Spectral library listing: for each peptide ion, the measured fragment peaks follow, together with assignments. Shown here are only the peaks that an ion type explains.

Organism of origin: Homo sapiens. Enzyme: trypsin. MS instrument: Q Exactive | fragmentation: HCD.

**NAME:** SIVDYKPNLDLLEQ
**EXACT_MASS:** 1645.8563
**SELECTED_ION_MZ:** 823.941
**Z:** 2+
101.072   17.0 (immonium Q),
102.056   14.9 (immonium E),
130.050   51.9 (y1-NH3),
136.076   37.0 (immonium Y),
147.077   100.0 (y1),
173.129   78.5 (a2),
199.181   11.2 (internal LL-CO),
201.124   81.3 (b2),
212.104   11.1 (internal PN),
215.140   19.8 (internal LE-CO),
227.176   14.6 (internal LL),
229.118   10.1 (internal LD),
243.134   16.1 (internal LE),
258.109   99.4 (y2-H2O),
276.119   26.2 (y2),
300.193   9.5 (b3),
325.188   9.8 (internal PNL),
389.208   8.8 (y3),
415.221   15.0 (b4),
440.214   15.2 (internal PNLD),
553.302   10.9 (internal PNLDL),
573.297   12.5 (b10(2+)),
578.285   10.6 (b5),
666.386   12.2 (internal PNLDLL),
941.496   8.7 (y8),
1145.589   30.6 (b10),
1258.675   23.4 (b11),
1371.763   8.9 (b12),
1500.807   7.6 (b13)
Conf.: 99%

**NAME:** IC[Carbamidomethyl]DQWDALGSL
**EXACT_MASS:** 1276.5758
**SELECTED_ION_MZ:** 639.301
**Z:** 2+
101.072   18.9 (immonium Q),
132.102   100.0 (y1),
133.044   13.7 (immonium C(cam)),
159.092   23.1 (immonium W),
201.124   56.2 (y2-H2O),
219.134   79.0 (y2),
242.150   12.4 (internal ALG),
258.145   55.1 (y3-H2O),
274.122   27.3 (b2),
276.157   23.4 (y3),
300.155   12.7 (internal DAL),
371.231   10.6 (y4-H2O),
373.152   12.9 (internal WDA),
389.148   14.0 (b3),
404.125   28.3 (internal C[Carbamidomethyl]DQ),
517.208   15.7 (b4),
590.203   10.4 (internal C[Carbamidomethyl]DQW),
703.279   9.3 (b5),
818.311   15.4 (b6),
889.350   34.4 (b7)
Conf.: 99%